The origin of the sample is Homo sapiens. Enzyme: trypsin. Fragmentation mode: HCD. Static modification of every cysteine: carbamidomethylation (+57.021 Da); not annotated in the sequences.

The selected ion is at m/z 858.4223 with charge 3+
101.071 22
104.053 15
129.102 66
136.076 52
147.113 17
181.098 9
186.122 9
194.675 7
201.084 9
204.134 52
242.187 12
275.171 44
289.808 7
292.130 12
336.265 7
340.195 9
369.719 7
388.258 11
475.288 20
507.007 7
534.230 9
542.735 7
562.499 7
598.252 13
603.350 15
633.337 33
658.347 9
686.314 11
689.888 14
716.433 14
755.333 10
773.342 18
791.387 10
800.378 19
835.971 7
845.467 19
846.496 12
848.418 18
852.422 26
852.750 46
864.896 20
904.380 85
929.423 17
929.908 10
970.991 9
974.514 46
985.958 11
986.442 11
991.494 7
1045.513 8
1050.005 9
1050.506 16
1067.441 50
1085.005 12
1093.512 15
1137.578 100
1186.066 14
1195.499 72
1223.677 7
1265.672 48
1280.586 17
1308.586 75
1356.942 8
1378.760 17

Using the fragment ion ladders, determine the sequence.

The precursor ion at m/z 858.4223 carries charge 3+, so its neutral mass is 2572.245 Da.

The y-ion series, read from the C-terminus, with a start of 19.018 (water plus a proton):
y1 147.113: +128.095 = K
y2 204.134: +57.021 = G
y3 275.171: +71.037 = A
y4 388.258: +113.087 = L/I
y5 475.288: +87.030 = S
y6 603.350: +128.062 = Q
y7 716.433: +113.083 = L/I
y8 845.467: +129.034 = E
y9 974.514: +129.047 = E
y10 1137.578: +163.064 = Y
y11 1265.672: +128.094 = K
y12 1378.760: +113.088 = L/I
The whole peptide (MH+) lies 1194.49 above the last y ion, matching an open gap

The b series is read from the N-terminus and starts from a proton (1.007):
b ion 686.314: +685.307 = an open gap
b ion 773.342: +87.028 = S
b ion 904.380: +131.038 = M
b ion 1067.441: +163.061 = Y
b ion 1195.499: +128.058 = Q
b ion 1308.586: +113.087 = L/I

That gives [685.307 Da]SMYQLKYEELQSLAGK; these steps do not settle the rest. L stands for leucine or isoleucine, which have the same mass.

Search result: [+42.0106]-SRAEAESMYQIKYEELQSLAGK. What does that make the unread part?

[+42.0106]-SRAEAE weighs 685.303, for the gap of 685.307.
Whole peptide: calculated 2572.248 Da, measured 2572.245.

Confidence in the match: 99%
Labelled peaks:
101.07: immonium Q
104.05: immonium M
129.10: y1-H2O
136.08: immonium Y
147.11: y1
186.12: y2-H2O
204.13: y2
242.19: internal-IK
275.17: y3
292.13: internal-YQ
388.26: y4
475.29: y5
534.23: b9++
598.25: b10++
603.35: y6
633.34: y11++
686.31: b6
689.89: y12++
716.43: y7
755.33: b7-H2O
773.34: b7
791.39: b13-H2O++
800.38: b13++
845.47: y8
852.42: precursor-H2O+++
852.75: precursor-NH3+++
864.90: b14++
904.38: b8
929.42: b15++
974.51: y9
985.96: b16++
1050.01: b17++
1050.51: b17++ isotope
1067.44: b9
1085.01: b18-NH3++
1093.51: b18++
1137.58: y10
1195.50: b10
1265.67: y11
1280.59: a11
1308.59: b11
1378.76: y12